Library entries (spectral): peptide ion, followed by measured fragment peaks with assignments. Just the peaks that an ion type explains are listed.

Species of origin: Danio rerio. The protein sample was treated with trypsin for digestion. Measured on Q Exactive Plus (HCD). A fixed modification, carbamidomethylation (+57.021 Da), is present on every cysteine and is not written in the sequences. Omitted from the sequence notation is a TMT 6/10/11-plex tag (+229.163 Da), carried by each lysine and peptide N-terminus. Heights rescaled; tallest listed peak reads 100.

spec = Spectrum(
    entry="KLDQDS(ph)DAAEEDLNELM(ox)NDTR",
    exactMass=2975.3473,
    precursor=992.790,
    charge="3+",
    masses=[175.118,230.170,276.166,294.216,408.272,472.299,505.235,529.814,564.325,588.273,621.838,652.269,657.357,670.827,692.877,701.356,706.343,741.864,757.396,765.355,806.382,815.536,821.917,879.431,935.974,936.475,960.124,971.453,1008.439,1057.519,1121.521,1172.556,1236.552,1301.593,1365.594,1572.707],
    heights=[21,34,89,7,100,7,7,63,26,10,64,9,30,22,20,7,15,12,22,8,12,14,13,34,9,12,43,15,10,20,11,9,7,9,7,8],
    annotation=["y1","whole tag","y2","b1++","b3++","b4++","y4","b5++","b6-H3PO4++","y5-CH4SO","b7-H3PO4++","y5","b8-H3PO4++","b7++","b9-H3PO4++","y6-CH4SO","b8++","b9++","b10-H3PO4++","y6","b10++","b3","b11-H3PO4++","b12-H3PO4++","b13-H3PO4++","b13-H3PO4++ isotope","precursor-H3PO4+++","precursor-CH4SO+++","y8","b15-H3PO4++","y9","y10-CH4SO","y10","y11-CH4SO","y11","y14-CH4SO"]
)
Chance of being right: 99%

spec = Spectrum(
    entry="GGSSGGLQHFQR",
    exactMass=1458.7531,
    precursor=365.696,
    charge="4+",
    masses=[101.071,110.071,115.050,120.081,145.060,175.119,184.071,202.081,230.170,285.133,286.150,294.155,303.176,349.669,358.184,403.248,414.725,431.244,434.723,443.237,450.244,471.747,515.264,518.276,570.277,587.303,698.334,715.360],
    heights=[27,57,48,14,8,43,12,6,19,8,6,34,31,24,11,7,9,18,8,43,74,35,12,32,7,100,18,26],
    annotation=["immonium Q","immonium H","int. GG","immonium F","int. GS","y1","int. SGG-H2O","int. SGG","whole tag","int. HF","y2-NH3","y4++","y2","y5-NH3++","y5++","a3","y6++","b3","y7-NH3++","y7++","y3","y8++","y9++","b4","y4-NH3","y4","y5-NH3","y5"]
)
Chance of being right: 99%

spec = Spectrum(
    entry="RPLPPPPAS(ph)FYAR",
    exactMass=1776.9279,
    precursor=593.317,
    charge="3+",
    masses=[120.080,136.075,158.092,175.118,195.112,230.169,298.706,338.719,347.232,386.270,395.758,444.285,445.728,494.255,542.779,556.285,560.655,562.841,568.410,579.379,596.404,636.375,696.343,793.395,890.447,987.498],
    heights=[5,7,4,13,4,13,14,5,40,3,68,22,7,4,3,3,100,5,5,11,6,6,3,30,22,8],
    annotation=["immonium F","immonium Y","y1-NH3","y1","int. PP","whole tag","b3++","b4-NH3++","b4++","b1","b5++","b6++","y8-H3PO4++","y9-H3PO4++","y10-H3PO4++","y4","precursor-H3PO4+++","b9-H3PO4++","a3","b3-NH3","b3","b10-H3PO4++","y6-H3PO4","y7-H3PO4","y8-H3PO4","y9-H3PO4"]
)
Chance of being right: 99%

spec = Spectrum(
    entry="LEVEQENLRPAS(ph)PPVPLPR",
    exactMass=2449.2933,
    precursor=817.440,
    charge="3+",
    masses=[175.117,230.168,255.144,272.171,343.253,472.295,482.307,670.870,700.405,754.914,775.480,784.776,789.425,936.011,1012.591],
    heights=[4,15,8,6,4,5,7,10,5,4,57,100,73,5,6],
    annotation=["y1","whole tag","y2-NH3","y2","b1","b2","y4","b9++","b4","b11++","y7","precursor-H3PO4+++","b12-H3PO4++","b15-H3PO4++","y10-H3PO4"]
)
Chance of being right: 99%